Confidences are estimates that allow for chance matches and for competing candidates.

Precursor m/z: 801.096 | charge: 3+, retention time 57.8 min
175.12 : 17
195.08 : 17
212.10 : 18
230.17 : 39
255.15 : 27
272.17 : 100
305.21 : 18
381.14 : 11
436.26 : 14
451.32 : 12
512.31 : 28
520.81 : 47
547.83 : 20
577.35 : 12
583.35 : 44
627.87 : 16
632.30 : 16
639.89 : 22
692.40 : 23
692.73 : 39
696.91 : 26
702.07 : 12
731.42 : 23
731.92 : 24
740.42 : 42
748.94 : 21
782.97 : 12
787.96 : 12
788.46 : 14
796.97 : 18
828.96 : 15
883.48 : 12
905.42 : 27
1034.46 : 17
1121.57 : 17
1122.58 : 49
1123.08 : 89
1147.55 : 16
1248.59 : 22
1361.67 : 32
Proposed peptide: [+304.2071]-MGK[+304.2071]DITLEC[+57.0215]ISSGEPR 99%
Elemental formula: C89[13C]14H175N23[15N]4O33S2
Calculated mass: 2400.2638 Da
Explained intensity: 44%
From protein: Basement membrane-specific heparan sulfate proteoglycan core protein (Hspg2, Q05793)
Residues: 2448-2463
Neutral mass: 2400.266 Da
Annotated peaks: [(175.12, "y(1) +R"), (272.17, "y(2) +P"), (632.30, "y(6)"), (905.42, "y(8) +C[+57.0215]I"), (1034.46, "y(9) +E"), (1147.55, "y(10) +L"), (1248.59, "y(11) +T"), (1361.67, "y(12) +I"), (436.26, "b(1) +[+304.2071]-M"), (520.81, "b(4)++ +GK[+304.2071]D"), (577.35, "b(5)++ +I"), (627.87, "b(6)++ +T"), (748.94, "b(8)++ +LE"), (828.96, "b(9)++ +C[+57.0215]"), (255.15, "y(2)-NH3"), (740.42, "b(8)-NH3++"), (305.21, "whole tag")]

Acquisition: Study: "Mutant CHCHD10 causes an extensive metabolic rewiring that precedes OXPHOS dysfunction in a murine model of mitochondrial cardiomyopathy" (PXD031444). Sample from Mus musculus. Digestion enzyme: trypsin. MS/MS on Orbitrap Fusion Lumos, fragmentation by HCD.